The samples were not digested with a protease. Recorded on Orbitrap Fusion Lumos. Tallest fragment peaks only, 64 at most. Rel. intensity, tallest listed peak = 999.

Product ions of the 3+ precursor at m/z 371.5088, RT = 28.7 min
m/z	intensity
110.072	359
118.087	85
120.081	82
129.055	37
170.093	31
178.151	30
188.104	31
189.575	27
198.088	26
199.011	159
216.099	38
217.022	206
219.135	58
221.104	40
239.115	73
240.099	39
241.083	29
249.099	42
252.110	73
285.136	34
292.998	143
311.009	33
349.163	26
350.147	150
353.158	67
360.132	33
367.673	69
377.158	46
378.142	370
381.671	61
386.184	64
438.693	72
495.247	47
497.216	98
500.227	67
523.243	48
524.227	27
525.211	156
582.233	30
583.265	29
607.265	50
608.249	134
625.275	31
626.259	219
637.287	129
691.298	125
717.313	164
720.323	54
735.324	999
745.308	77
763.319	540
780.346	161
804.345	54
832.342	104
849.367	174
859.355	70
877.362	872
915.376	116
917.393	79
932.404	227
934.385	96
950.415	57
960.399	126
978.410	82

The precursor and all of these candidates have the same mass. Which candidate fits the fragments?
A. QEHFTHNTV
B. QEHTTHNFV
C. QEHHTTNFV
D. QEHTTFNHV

QEHFTHNTV, choice A. The counts of b and y ions that match are 4 for A, 2 for B, 2 for C and 2 for D.

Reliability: 0.99
Peak identities: 110.072 imm. H, 118.087 y1, 120.081 imm. F, 188.104 internal-NT-CO, 189.575 b3-NH3(2+), 198.088 b3(2+), 216.099 internal-NT, 219.135 y2, 221.104 internal-TH-H2O, 239.115 internal-TH, 240.099 b2-H2O, 241.083 b2-NH3, 252.110 internal-HN, 285.136 internal-HF, 353.158 internal-THN, 377.158 b3-H2O, 378.142 b3-NH3, 381.671 b6-H2O(2+), 386.184 internal-HFT, 438.693 b7-H2O(2+), 500.227 internal-FTHN, 523.243 internal-HFTH, 524.227 b4-H2O, 525.211 b4-NH3, 625.275 b5-H2O, 626.259 b5-NH3, 763.319 b6-NH3, 780.346 b6, 877.362 b7-NH3, 978.410 b8-NH3